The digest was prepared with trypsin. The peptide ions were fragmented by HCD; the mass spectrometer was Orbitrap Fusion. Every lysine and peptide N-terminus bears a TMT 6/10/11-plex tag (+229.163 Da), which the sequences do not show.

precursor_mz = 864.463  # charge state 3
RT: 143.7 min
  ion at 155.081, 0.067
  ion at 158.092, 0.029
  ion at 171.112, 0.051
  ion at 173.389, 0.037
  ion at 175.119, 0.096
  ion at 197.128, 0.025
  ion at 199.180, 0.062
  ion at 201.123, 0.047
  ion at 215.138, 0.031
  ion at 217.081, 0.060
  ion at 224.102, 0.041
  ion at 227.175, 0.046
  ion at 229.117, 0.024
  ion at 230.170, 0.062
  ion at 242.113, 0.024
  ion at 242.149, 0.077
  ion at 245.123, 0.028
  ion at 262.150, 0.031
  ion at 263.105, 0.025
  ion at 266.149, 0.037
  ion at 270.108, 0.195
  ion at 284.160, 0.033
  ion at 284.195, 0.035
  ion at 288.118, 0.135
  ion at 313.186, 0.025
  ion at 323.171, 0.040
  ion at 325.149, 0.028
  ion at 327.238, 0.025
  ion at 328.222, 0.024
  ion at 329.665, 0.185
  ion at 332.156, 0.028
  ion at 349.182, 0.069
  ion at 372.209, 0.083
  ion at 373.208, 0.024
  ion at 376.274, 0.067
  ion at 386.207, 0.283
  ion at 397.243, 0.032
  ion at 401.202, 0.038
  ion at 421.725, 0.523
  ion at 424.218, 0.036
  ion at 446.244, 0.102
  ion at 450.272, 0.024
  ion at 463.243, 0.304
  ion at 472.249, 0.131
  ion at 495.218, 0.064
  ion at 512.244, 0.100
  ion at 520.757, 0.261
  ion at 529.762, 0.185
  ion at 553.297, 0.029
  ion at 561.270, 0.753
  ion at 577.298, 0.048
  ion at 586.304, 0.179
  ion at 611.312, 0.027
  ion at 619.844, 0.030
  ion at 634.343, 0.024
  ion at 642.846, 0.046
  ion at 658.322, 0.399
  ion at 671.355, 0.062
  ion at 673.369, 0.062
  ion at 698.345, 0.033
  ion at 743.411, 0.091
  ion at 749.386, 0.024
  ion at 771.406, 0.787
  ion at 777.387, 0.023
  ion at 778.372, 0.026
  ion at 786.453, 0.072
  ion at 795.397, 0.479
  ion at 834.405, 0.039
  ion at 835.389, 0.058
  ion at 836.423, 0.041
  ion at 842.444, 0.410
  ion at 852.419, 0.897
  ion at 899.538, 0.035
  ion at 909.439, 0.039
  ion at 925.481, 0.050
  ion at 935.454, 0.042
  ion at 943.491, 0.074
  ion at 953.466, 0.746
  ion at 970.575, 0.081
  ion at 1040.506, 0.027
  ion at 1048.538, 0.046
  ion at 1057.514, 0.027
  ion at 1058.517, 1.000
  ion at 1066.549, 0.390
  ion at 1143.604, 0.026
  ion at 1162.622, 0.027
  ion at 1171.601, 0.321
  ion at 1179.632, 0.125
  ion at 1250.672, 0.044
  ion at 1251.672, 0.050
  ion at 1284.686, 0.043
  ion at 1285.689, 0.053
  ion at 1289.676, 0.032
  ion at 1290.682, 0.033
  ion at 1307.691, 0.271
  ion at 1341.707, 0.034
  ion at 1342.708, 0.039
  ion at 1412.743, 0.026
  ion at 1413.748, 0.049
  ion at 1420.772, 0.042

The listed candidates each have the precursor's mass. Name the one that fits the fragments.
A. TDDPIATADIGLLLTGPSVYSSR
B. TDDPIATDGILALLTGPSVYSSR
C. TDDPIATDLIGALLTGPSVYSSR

C - TDDPIATDLIGALLTGPSVYSSR.

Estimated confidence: 0.99
Fragment matches: 155.081 (GP internal), 158.092 (y1-NH3), 171.112 (IG internal), 175.119 (y1), 197.128 (LT-H2O internal), 199.180 (LI-CO internal), 201.123 (DL-CO internal), 215.138 (LT internal), 217.081 (TD internal), 224.102 (GPS-H2O internal), 227.175 (LI internal), 229.117 (DL internal), 230.170 (tag ion), 242.113 (GPS internal), 242.149 (IGA internal), 245.123 (y2-NH3), 262.150 (y2), 266.149 (PSV-H2O internal), 270.108 (ATD-H2O internal), 284.160 (PSV internal), 284.195 (LIG internal), 288.118 (ATD internal), 328.222 (LLT internal), 332.156 (y3-NH3), 349.182 (y3), 401.202 (IATD internal), 446.244 (b2), 495.218 (y4-NH3), 512.244 (y4), 561.270 (b3), 611.312 (y5), 658.322 (b4), 698.345 (y6), 743.411 (a5), 771.406 (b5), 777.387 (y7-H2O), 778.372 (y7-NH3), 795.397 (y7), 834.405 (y8-H2O), 835.389 (y8-NH3), 842.444 (b6), 852.419 (y8), 925.481 (b7-H2O), 935.454 (y9-H2O), 943.491 (b7), 953.466 (y9), 1040.506 (b8-H2O), 1048.538 (y10-H2O), 1058.517 (b8), 1066.549 (y10), 1143.604 (a9), 1171.601 (b9), 1179.632 (y11), 1250.672 (y12), 1251.672 (y12 iso1), 1284.686 (b10), 1285.689 (b10 iso1), 1289.676 (y13-H2O), 1290.682 (y13-H2O iso1), 1307.691 (y13), 1341.707 (b11), 1342.708 (b11 iso1), 1412.743 (b12), 1420.772 (y14)